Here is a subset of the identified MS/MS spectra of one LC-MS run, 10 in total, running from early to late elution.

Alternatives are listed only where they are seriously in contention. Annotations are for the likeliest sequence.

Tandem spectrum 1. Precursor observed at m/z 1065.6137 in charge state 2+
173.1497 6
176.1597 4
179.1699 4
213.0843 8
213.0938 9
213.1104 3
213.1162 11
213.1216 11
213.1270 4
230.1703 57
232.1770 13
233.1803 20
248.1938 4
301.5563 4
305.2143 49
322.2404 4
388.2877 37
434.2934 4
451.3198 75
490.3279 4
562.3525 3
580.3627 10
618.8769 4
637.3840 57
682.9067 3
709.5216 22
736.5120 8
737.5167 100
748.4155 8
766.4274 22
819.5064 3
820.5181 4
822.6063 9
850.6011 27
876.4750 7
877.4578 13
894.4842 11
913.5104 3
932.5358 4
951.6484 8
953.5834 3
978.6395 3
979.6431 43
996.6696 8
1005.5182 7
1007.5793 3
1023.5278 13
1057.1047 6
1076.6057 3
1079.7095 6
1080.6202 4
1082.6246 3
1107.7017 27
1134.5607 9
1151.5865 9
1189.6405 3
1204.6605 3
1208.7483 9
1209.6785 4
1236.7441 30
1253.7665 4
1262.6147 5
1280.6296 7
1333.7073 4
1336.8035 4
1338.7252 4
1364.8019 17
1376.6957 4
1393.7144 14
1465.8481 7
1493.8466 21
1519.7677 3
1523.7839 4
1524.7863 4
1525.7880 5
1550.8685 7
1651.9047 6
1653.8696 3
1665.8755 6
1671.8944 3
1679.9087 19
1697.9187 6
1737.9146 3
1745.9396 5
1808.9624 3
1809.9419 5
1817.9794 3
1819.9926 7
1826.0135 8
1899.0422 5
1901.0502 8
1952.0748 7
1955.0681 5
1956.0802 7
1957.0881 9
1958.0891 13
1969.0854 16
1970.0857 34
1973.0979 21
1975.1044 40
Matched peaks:
mz,ion
305.2143,intact tag
434.2934,y1-NH3+
451.3198,y1+
562.3525,y2-H2O+
580.3627,y2+
618.8769,b5++
637.3840,y3+
682.9067,b6++
709.5216,a1+
737.5167,b1+
748.4155,y4-H2O+
766.4274,y4+
822.6063,a2+
850.6011,b2+
876.4750,y5-H2O+
877.4578,y5-NH3+
894.4842,y5+
951.6484,a3+
979.6431,b3+
1005.5182,y6-H2O+
1023.5278,y6+
1057.1047,precursor-NH3++
1079.7095,a4+
1107.7017,b4+
1134.5607,y7-NH3+
1151.5865,y7+
1208.7483,a5+
1236.7441,b5+
1262.6147,y8-H2O+
1280.6296,y8+
1336.8035,a6+
1364.8019,b6+
1376.6957,y9-NH3+
1393.7144,y9+
1465.8481,a7+
1493.8466,b7+
1550.8685,b8+
1651.9047,a9+
1679.9087,b9+
Likeliest peptide: (+304.21)-K(+304.21)LEQEQEGEK(+304.21) (very strong)
Formula: C74[13C]21H159N17[15N]6O30; Explained intensity: 58%; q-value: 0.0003; Measured neutral mass: 2129.213 Da; Order not fixed by the main ion series: none

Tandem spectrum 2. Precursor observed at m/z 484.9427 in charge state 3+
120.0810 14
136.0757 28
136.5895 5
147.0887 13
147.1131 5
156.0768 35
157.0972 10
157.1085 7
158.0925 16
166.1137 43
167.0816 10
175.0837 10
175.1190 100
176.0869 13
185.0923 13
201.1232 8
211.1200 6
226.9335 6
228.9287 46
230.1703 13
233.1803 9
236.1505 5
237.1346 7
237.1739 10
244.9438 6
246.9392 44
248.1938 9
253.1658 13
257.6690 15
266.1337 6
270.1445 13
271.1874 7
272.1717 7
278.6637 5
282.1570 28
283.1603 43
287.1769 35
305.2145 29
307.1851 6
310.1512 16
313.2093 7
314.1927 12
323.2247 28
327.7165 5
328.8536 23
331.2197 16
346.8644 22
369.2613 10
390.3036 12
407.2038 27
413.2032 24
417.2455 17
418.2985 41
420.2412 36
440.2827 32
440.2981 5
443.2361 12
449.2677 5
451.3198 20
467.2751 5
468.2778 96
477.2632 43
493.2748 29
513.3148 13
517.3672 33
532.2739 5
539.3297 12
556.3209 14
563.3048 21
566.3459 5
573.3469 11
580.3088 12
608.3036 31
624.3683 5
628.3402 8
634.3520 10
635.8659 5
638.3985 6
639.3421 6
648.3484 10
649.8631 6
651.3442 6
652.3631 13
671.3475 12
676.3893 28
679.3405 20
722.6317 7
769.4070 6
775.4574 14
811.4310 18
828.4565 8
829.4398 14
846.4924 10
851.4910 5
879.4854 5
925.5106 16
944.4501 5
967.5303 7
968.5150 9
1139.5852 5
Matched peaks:
mz,ion
136.0757,imm. Y
157.1085,y1-H2O+
158.0925,y1-NH3+
166.1137,y2++
175.1190,y1+
278.6637,y4-NH3++
287.1769,y4++
305.2145,intact tag
313.2093,y2-H2O+
314.1927,y2-NH3+
331.2197,y2+
413.2032,internal-PSLD
440.2827,a1+
443.2361,y3-NH3+
468.2778,b1+
493.2748,y8++
556.3209,y4-NH3+
573.3469,y4+
624.3683,a3+
634.3520,b3-H2O+
652.3631,b3+
671.3475,y5-NH3+
967.5303,y8-H2O+
968.5150,y8-NH3+
Likeliest peptide: (+304.21)-YPSLDLERR (very strong)
Formula: C58[13C]7H106N16[15N]2O19; Explained intensity: 34%; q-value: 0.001; Measured neutral mass: 1451.806 Da; Order not fixed by the main ion series: P2-S3, L4-D5, L6-E7

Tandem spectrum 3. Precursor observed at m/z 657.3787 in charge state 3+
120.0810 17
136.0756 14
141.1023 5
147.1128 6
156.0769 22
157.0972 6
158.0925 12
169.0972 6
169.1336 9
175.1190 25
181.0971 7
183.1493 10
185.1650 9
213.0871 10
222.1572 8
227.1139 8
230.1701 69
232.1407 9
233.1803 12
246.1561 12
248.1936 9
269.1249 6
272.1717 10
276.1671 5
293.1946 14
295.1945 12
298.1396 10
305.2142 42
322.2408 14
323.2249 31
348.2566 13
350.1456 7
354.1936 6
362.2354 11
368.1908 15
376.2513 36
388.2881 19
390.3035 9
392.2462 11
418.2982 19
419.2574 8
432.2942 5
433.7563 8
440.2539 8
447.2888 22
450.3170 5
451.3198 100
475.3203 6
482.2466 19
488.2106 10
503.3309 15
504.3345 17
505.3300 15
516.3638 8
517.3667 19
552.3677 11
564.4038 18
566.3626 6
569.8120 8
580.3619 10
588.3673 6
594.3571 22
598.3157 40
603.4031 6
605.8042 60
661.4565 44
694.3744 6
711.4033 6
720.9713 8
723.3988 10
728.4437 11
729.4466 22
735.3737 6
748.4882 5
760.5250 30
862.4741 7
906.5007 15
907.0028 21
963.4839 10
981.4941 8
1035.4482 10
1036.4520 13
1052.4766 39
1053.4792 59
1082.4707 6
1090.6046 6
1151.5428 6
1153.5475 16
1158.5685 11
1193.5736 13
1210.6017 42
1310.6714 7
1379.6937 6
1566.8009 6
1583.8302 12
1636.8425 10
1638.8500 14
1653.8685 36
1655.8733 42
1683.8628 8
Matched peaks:
mz,ion
120.0810,imm. F
305.2142,intact tag
348.2566,a1+
376.2513,b1+
440.2539,b5++
447.2888,b2+
451.3198,y1+
488.2106,internal-RESD
564.4038,y2+
566.3626,a3+
594.3571,b3+
605.8042,b8++
661.4565,y3+
723.3988,b4+
760.5250,y4+
862.4741,b5-NH3+
1193.5736,b8-NH3+
1210.6017,b8+
Likeliest peptide: (+304.21)-AAFERESDVPLK(+304.21) (very strong)
Formula: C76[13C]14H146N18[15N]4O26; Explained intensity: 31%; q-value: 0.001; Measured neutral mass: 1969.114 Da; Order not fixed by the main ion series: E6-D8

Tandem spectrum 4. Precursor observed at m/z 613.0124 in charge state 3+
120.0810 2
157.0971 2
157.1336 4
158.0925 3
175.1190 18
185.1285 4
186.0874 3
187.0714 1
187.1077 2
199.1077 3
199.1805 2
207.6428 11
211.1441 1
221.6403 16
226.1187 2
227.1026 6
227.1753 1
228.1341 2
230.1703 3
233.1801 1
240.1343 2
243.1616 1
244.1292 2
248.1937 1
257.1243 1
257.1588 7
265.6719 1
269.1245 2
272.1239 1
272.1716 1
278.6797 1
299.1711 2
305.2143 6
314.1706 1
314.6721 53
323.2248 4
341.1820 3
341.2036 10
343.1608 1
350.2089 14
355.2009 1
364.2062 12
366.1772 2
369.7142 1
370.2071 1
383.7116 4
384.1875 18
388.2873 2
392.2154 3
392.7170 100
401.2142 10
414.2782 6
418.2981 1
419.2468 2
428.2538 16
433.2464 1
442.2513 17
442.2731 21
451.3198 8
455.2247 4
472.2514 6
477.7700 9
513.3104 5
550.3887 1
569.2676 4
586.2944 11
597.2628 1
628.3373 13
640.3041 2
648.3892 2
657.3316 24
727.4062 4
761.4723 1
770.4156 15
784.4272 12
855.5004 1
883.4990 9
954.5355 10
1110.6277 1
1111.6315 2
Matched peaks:
mz,ion
157.0971,internal-VG
157.1336,internal-AL-CO
158.0925,y1-NH3+
175.1190,y1+
185.1285,internal-AL
186.0874,internal-AN
187.0714,internal-AD
199.1077,internal-PE-CO
199.1805,internal-LL-CO
221.6403,b1++
227.1026,internal-PE
227.1753,internal-LL
228.1341,internal-GVA
257.1243,internal-ANA
257.1588,b2++
272.1239,internal-DVG
299.1711,internal-LAN
305.2143,intact tag
314.6721,b3++
343.1608,internal-ADVG
355.2009,b4-H2O++
364.2062,b4++
370.2071,internal-LANA
383.7116,b5-H2O++
384.1875,y3-NH3+
392.7170,b5++
401.2142,y3+
414.2782,a1+
433.2464,b6-H2O++
442.2513,b6++
442.2731,b1+
455.2247,y4-NH3+
472.2514,y4+
477.7700,b7++
513.3104,b2+
569.2676,y5-NH3+
586.2944,y5+
628.3373,b3+
640.3041,y6-NH3+
657.3316,y6+
727.4062,b4+
770.4156,y7+
784.4272,b5+
855.5004,a6+
883.4990,b6+
954.5355,b7+
1110.6277,y11+
1111.6315,y11+ M+1
Likeliest peptide: (+304.21)-HADVGVALLANAPER (very strong)
Formula: C74[13C]7H134N22[15N]2O24; Explained intensity: 81%; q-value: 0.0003; Measured neutral mass: 1836.015 Da; Order not fixed by the main ion series: P13-E14

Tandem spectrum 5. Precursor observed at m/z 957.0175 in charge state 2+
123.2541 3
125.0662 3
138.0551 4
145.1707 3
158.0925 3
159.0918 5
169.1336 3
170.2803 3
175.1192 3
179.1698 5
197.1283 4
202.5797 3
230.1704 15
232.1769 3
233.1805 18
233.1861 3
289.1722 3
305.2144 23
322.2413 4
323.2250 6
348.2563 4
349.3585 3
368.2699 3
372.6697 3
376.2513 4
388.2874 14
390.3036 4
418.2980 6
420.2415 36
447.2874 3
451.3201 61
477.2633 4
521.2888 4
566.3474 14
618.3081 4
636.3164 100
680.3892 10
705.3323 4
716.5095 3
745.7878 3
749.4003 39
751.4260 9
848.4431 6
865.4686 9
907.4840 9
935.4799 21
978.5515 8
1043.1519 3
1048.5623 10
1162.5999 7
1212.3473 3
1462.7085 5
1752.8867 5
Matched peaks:
mz,ion
159.0918,imm. W
305.2144,intact tag
420.2415,b1+
451.3201,y1+
521.2888,b2+
566.3474,y2+
618.3081,b3-H2O+
636.3164,b3+
680.3892,y3+
749.4003,b4+
751.4260,y4+
848.4431,y5-NH3+
865.4686,y5+
907.4840,a5+
935.4799,b5+
978.5515,y6+
1048.5623,b6+
1162.5999,b7+
1462.7085,b10+
Likeliest peptide: (+304.21)-DTDIWLNANDK(+304.21) (very strong)
Formula: C72[13C]14H135N17[15N]4O27; Explained intensity: 71%; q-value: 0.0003; Measured neutral mass: 1912.020 Da; Order not fixed by the main ion series: none

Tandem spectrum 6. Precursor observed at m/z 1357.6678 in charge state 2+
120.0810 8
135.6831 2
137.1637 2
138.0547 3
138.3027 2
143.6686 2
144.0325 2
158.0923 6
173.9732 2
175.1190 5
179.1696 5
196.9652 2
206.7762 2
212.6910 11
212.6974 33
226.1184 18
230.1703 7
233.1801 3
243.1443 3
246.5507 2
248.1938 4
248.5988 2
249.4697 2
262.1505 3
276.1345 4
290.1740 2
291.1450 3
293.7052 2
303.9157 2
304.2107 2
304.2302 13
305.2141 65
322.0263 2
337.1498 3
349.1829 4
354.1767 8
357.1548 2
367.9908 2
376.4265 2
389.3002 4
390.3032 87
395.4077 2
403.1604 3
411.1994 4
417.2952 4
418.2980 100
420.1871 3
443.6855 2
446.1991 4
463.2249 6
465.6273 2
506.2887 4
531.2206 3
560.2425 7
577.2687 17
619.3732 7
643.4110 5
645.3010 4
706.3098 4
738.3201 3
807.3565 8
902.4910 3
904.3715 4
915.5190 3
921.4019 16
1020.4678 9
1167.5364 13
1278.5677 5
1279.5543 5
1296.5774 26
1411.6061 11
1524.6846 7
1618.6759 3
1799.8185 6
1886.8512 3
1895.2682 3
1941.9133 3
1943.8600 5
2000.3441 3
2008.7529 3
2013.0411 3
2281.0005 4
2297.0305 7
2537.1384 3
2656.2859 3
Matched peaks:
mz,ion
120.0810,imm. F
158.0923,y1-NH3+
175.1190,y1+
226.1184,internal-PQ
262.1505,y2+
276.1345,internal-FQ
305.2141,intact tag
349.1829,y3+
354.1767,internal-PQQ
390.3032,a1+
411.1994,internal-PQQG
418.2980,b1+
420.1871,internal-QGSF
446.1991,y4-NH3+
463.2249,y4+
560.2425,y5-NH3+
577.2687,y5+
643.4110,b3+
645.3010,internal-PQQGSF
706.3098,y6+
807.3565,y7+
904.3715,y8-NH3+
915.5190,b6+
921.4019,y8+
1020.4678,y9+
1167.5364,y10+
1278.5677,y11-H2O+
1279.5543,y11-NH3+
1296.5774,y11+
1411.6061,y12+
1524.6846,y13+
1799.8185,y15+
1886.8512,y16+
1943.8600,y17+
2297.0305,y20+
Likeliest peptide: (+304.21)-LPQQGSFQIDEFVNTENNSSR (very strong)
Formula: C110[13C]7H181N31[15N]2O41; Explained intensity: 72%; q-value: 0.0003; Measured neutral mass: 2713.321 Da; Order not fixed by the main ion series: P2-Q3, F7-Q8

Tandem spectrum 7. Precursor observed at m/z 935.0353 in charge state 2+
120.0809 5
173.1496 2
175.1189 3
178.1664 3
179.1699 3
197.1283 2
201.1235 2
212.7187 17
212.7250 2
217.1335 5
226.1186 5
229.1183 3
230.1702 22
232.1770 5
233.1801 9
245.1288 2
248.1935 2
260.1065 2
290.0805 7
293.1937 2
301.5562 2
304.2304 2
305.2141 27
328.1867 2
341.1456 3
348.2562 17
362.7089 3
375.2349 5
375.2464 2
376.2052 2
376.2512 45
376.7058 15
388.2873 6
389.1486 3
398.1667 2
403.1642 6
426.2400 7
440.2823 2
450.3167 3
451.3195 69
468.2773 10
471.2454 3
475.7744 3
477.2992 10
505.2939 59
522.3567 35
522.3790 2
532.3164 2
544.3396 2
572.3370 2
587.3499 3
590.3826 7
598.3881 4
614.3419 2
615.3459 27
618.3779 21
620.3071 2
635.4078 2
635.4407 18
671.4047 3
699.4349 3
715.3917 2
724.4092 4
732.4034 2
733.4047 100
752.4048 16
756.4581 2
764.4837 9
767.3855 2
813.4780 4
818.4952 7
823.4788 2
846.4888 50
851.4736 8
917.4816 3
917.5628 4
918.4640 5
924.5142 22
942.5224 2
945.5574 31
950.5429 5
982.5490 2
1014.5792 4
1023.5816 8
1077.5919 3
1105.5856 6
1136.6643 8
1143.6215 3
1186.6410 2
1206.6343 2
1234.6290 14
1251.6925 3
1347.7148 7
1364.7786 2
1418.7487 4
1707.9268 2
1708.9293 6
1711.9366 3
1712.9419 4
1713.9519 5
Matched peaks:
mz,ion
201.1235,internal-ID-CO
229.1183,internal-ID
260.1065,internal-VC(+57.02)
290.0805,internal-C(+57.02)E
305.2141,intact tag
328.1867,internal-DLV
348.2562,a1+
376.2512,b1+
389.1486,internal-VC(+57.02)E
403.1642,internal-C(+57.02)EL
451.3195,y1+
471.2454,internal-EIDL
477.2992,a2+
505.2939,b2+
522.3567,y2+
590.3826,a3+
618.3779,b3+
635.4407,y3+
715.3917,b4-H2O+
733.4047,b4+
764.4837,y4+
818.4952,a5+
846.4888,b5+
917.5628,a6+
924.5142,y5+
945.5574,b6+
1023.5816,y6+
1077.5919,a7+
1105.5856,b7+
1136.6643,y7+
1206.6343,a8+
1234.6290,b8+
1251.6925,y8+
1347.7148,b9+
1364.7786,y9+
1418.7487,b10+
Likeliest peptide: (+304.21)-AEIDLVC(+57.02)ELAK(+304.21) (very strong)
Formula: C70[13C]14H143N15[15N]4O25S; Explained intensity: 68%; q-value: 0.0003; Measured neutral mass: 1868.056 Da; Order not fixed by the main ion series: none

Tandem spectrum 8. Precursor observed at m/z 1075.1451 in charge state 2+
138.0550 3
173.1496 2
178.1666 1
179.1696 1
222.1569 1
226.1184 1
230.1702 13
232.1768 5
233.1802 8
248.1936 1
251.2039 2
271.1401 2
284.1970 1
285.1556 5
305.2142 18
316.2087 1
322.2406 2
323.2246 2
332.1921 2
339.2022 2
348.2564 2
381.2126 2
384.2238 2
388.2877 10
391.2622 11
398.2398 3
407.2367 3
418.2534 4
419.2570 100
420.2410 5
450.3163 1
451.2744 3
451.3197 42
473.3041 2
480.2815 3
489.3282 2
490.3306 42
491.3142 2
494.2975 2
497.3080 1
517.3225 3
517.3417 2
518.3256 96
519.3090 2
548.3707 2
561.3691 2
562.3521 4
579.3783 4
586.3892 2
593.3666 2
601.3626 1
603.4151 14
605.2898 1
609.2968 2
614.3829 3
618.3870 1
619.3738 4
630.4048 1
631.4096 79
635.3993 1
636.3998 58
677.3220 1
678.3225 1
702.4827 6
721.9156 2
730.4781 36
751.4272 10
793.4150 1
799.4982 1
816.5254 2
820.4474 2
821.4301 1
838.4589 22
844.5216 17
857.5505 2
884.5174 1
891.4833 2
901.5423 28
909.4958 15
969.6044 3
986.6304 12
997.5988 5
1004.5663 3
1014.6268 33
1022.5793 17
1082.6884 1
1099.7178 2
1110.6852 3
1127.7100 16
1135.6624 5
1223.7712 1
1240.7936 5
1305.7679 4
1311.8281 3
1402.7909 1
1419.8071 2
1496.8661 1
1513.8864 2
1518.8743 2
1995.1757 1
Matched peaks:
mz,ion
271.1401,internal-VNG
284.1970,internal-GLI
285.1556,internal-NGL
305.2142,intact tag
384.2238,internal-IVNG
391.2622,a1+
398.2398,internal-NGLI
419.2570,b1+
451.3197,y1+
490.3306,a2+
518.3256,b2+
561.3691,y2-H2O+
562.3521,y2-NH3+
579.3783,y2+
603.4151,a3+
614.3829,b3-NH3+
618.3870,y3-H2O+
619.3738,y3-NH3+
631.4096,b3+
636.3998,y3+
702.4827,a4+
730.4781,b4+
751.4272,y4+
816.5254,a5+
820.4474,y5-H2O+
821.4301,y5-NH3+
838.4589,y5+
844.5216,b5+
884.5174,b6-NH3+
891.4833,y6-H2O+
901.5423,b6+
909.4958,y6+
986.6304,a7+
997.5988,b7-NH3+
1004.5663,y7-H2O+
1014.6268,b7+
1022.5793,y7+
1099.7178,a8+
1110.6852,b8-NH3+
1127.7100,b8+
1135.6624,y8+
1223.7712,b9-NH3+
1240.7936,b9+
1305.7679,y10+
1311.8281,b10+
1402.7909,y11-NH3+
1419.8071,y11+
1496.8661,b12-NH3+
1513.8864,b12+
1518.8743,y12+
Likeliest peptide: (+304.21)-NVIVNGLILASDGQK(+304.21) (very strong)
Formula: C83[13C]14H167N21[15N]4O28; Explained intensity: 86%; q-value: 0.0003; Measured neutral mass: 2148.276 Da; Order not fixed by the main ion series: none

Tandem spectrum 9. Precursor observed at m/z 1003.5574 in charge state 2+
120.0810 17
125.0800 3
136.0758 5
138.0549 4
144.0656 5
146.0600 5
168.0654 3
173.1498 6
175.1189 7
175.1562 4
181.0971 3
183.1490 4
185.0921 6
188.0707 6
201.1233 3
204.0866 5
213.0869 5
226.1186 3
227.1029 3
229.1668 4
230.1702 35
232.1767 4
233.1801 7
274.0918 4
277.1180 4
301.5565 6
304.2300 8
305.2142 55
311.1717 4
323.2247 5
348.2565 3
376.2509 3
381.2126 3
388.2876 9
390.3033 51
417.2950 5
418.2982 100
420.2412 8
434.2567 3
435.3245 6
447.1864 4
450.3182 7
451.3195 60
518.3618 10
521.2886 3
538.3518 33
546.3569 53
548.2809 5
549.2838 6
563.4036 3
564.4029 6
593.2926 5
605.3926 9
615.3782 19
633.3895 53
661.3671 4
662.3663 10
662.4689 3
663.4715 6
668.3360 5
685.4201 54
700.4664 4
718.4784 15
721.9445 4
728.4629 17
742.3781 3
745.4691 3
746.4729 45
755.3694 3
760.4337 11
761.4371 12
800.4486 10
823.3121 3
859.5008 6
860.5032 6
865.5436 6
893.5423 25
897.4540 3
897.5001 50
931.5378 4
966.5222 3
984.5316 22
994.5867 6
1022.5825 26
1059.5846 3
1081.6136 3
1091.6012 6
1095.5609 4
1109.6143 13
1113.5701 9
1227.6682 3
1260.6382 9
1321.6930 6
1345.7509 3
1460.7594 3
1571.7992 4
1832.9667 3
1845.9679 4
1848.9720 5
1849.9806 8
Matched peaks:
mz,ion
120.0810,imm. F
185.0921,internal-SP
201.1233,internal-SL
213.0869,internal-PD
277.1180,internal-FE
305.2142,intact tag
390.3033,a1+
418.2982,b1+
447.1864,internal-SPDF
451.3195,y1+
518.3618,a2+
538.3518,y2+
546.3569,b2+
548.2809,y7-H2O++
605.3926,a3+
615.3782,b3-H2O+
633.3895,b3+
685.4201,y3+
718.4784,a4+
728.4629,b4-H2O+
746.4729,b4+
800.4486,y4+
865.5436,a5+
893.5423,b5+
897.5001,y5+
966.5222,y6-H2O+
984.5316,y6+
994.5867,a6+
1022.5825,b6+
1081.6136,a7+
1091.6012,b7-H2O+
1095.5609,y7-H2O+
1109.6143,b7+
1113.5701,y7+
1260.6382,y8+
1321.6930,b9+
1460.7594,y10+
1571.7992,y11-NH3+
Likeliest peptide: (+304.21)-LQSLFESPDFSK(+304.21) (very strong)
Formula: C80[13C]14H146N16[15N]4O27; Explained intensity: 71%; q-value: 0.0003; Measured neutral mass: 2005.100 Da; Order not fixed by the main ion series: none

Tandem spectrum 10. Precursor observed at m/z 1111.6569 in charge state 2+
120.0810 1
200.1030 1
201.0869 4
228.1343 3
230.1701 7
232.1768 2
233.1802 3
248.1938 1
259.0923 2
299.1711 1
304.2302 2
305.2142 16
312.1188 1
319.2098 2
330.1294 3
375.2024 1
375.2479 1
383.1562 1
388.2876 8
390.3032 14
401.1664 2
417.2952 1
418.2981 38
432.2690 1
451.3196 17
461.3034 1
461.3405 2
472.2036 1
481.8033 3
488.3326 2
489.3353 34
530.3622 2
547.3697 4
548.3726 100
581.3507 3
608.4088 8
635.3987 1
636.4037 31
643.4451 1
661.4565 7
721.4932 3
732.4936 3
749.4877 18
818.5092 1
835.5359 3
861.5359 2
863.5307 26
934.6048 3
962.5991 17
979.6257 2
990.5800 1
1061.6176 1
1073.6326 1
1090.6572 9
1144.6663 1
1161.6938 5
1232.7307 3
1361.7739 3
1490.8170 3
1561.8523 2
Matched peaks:
mz,ion
120.0810,imm. F
200.1030,internal-QA
201.0869,internal-AE
228.1343,internal-LN
259.0923,internal-EE
299.1711,internal-VQA
305.2142,intact tag
312.1188,internal-AEE-H2O
330.1294,internal-AEE
375.2024,internal-FLN
390.3032,a1+
401.1664,internal-AAEE
418.2981,b1+
451.3196,y1+
461.3405,a2+
489.3353,b2+
530.3622,y2-H2O+
548.3726,y2+
608.4088,a3+
636.4037,b3+
643.4451,y3-H2O+
661.4565,y3+
721.4932,a4+
732.4936,y4+
749.4877,b4+
835.5359,a5+
861.5359,y5+
863.5307,b5+
934.6048,a6+
962.5991,b6+
990.5800,y6+
1061.6176,y7+
1073.6326,b7-NH3+
1090.6572,b7+
1144.6663,b8-NH3+
1161.6938,b8+
1232.7307,b9+
1361.7739,b10+
1490.8170,b11+
1561.8523,b12+
Likeliest peptide: (+304.21)-LAFLNVQAAEEALPK(+304.21) (very strong)
Formula: C90[13C]14H170N20[15N]4O28; Explained intensity: 89%; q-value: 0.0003; Measured neutral mass: 2221.299 Da; Order not fixed by the main ion series: none

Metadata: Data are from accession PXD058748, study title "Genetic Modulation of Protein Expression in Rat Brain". The sample was prepared from Rattus norvegicus. Brain proteomes of two parental rat strains and 29 HXB/BXH recombinant inbred strains were profiled by TMT-based proteomics to map genetic regulation of protein expression. Runs are fractions of pooled TMT-labelled samples, so individual strains are mixed within each run. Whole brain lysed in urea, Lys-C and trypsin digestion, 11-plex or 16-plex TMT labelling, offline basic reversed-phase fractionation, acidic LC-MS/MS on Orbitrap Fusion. Sample details: material: whole brain. Digested with trypsin. Spectra from Orbitrap Fusion, fragmentation method HCD.